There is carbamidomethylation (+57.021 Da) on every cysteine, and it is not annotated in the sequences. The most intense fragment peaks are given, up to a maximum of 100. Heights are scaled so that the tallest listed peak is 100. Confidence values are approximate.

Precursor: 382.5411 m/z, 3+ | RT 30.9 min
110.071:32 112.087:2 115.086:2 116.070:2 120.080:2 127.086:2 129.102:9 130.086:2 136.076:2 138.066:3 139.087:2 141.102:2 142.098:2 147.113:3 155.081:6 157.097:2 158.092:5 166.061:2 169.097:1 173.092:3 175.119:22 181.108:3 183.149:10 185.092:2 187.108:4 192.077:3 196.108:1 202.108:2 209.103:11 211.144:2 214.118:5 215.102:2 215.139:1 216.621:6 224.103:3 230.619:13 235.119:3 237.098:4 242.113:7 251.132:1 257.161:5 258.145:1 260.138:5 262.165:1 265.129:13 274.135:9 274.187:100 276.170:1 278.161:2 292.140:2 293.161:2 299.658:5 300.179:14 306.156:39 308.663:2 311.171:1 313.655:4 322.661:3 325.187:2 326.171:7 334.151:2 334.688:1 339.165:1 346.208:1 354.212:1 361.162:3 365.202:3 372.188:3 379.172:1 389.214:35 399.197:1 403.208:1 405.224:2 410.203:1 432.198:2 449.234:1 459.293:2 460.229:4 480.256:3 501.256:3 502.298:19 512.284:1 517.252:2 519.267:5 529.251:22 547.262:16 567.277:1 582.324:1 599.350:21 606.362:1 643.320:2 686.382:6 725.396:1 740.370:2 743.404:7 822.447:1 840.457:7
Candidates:
1. PAHPGSPIDVR (prob. 0.99)
PTMs: none
Elemental formula: C50H80N16O15
Monoisotopic mass: 1144.5989 Da
Error: +2.2 ppm
Explained intensity: 82%
Bond coverage: 9 of 10
Protein match: Carboxypeptidase A1 (CPA1, P15085)
Position in protein: 56-66
Organism: Homo sapiens
Order not shown by the fragments: P1-A2
Fragment annotation: 274.19 y2, 306.16 b3, 389.21 y3, 110.07 imm(H), 175.12 y1, 529.25 b6-H2O, 599.35 y5, 502.30 y4, 547.26 b6, 300.18 y5 2+, 265.13 b6-H2O 2+, 230.62 b5 2+, 209.10 internal AH, 183.15 internal PI-CO, 274.14 b6 2+, 326.17 internal PID, 743.40 y7, 242.11 internal PGS, 840.46 y8, 155.08 internal PG, 686.38 y6, 519.27 a6, 257.16 y2-NH3, 158.09 y1-NH3, 187.11 internal DV-CO, 313.66 b7-H2O 2+, 460.23 b5, 224.10 internal PGS-H2O, 480.26 y9-H2O 2+, 181.11 internal AH-CO, 372.19 y3-NH3, 235.12 internal HP, 322.66 b7 2+, 141.10 a2, 211.14 internal PI, 202.11 b4 2+, 127.09 internal PG-CO, 215.10 internal DV, 292.14 internal HPG, 278.16 a3, 157.10 internal SP-CO, 112.09 imm(R-NH3), 185.09 internal SP, 339.17 internal PGSP, 379.17 internal HPGS, 403.21 b4, 822.45 y8-H2O, 567.28 internal PGSPID, 582.32 y5-NH3, 169.10 b2, 334.69 y6-H2O 2+, 725.40 y7-H2O

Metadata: Organism: Homo sapiens. Sample conditions: clinical group: histologically normal; time: adult; material: pancreas; extract: SDS-PAGE gel protein fractionation; method: gel fractionation, LTQ Orbitrap Elite; fraction: 16. Fragmented by HCD.